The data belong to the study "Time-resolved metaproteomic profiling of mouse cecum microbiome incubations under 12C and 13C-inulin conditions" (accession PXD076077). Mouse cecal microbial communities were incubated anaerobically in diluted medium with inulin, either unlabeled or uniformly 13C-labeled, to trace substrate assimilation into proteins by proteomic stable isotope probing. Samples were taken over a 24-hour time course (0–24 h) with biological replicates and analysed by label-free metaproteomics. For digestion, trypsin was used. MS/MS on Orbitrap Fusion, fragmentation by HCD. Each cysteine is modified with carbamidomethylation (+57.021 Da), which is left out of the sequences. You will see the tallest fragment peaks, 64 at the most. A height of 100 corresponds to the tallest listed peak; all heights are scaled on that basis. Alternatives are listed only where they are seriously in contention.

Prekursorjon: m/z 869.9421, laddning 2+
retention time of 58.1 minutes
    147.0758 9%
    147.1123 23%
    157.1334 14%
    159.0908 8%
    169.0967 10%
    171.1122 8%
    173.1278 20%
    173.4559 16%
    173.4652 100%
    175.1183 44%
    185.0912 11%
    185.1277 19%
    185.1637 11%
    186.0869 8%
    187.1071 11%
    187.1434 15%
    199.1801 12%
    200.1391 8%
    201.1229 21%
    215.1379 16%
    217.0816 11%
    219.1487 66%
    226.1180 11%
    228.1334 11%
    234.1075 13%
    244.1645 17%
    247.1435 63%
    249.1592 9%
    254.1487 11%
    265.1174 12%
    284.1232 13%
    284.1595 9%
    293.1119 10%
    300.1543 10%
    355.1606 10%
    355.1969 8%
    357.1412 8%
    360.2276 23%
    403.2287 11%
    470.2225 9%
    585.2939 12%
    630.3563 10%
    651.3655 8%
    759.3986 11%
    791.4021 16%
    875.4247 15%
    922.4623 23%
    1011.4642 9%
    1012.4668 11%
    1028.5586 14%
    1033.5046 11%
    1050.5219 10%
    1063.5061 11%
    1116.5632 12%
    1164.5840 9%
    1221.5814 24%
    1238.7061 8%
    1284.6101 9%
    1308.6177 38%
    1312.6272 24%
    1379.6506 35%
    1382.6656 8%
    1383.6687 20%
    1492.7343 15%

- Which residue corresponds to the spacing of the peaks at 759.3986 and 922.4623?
  Between the peaks lies a gap of 163.0637, matching tyrosine (Y), for which the residue mass is 163.0633.

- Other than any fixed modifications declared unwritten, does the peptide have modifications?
  No modifications to list.

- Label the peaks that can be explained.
  y1 +R: 175.12
y3 +LD: 403.23
y5 +NI: 630.36
y6 +E: 759.40
y7 +Y: 922.46
y8 +Q: 1050.52
y10 +GN: 1221.58
y11 +S: 1308.62
y12 +A: 1379.65
y13 +I: 1492.73
b2 +FV: 247.14
b3 +I: 360.23
a2: 219.15

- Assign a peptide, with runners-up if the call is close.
  FVIASGNQYENILDR - very strong, 99%

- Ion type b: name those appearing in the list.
  b2 and b3.

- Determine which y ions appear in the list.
  y1, y3, y5, y6, y7, y8, y10, y11, y12 and y13.

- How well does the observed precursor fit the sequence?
  The calculated value is m/z 869.9416, and the resulting error is +0.6 ppm.

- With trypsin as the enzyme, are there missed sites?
  No, none.